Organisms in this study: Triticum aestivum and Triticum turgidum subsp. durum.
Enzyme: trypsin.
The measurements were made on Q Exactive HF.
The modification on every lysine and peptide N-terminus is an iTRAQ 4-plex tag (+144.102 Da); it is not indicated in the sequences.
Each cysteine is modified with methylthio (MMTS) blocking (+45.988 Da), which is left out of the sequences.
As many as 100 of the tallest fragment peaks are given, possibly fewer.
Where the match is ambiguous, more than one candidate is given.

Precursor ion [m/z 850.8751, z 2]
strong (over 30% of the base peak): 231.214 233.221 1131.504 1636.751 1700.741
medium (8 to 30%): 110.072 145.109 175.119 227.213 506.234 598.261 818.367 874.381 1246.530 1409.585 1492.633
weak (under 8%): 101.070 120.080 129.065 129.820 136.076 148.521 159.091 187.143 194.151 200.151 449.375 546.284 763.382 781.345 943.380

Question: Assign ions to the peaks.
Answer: 175.12 (y1); 598.26 (y4); 874.38 (y6); 1131.50 (y9); 1246.53 (y10); 1409.59 (y11); 506.23 (b3-CH4SO); 120.08 (immonium F); 136.08 (immonium Y); 145.11 (whole tag)

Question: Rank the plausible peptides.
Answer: M[Oxidation]YDGSLFEYMER (prob. 0.99)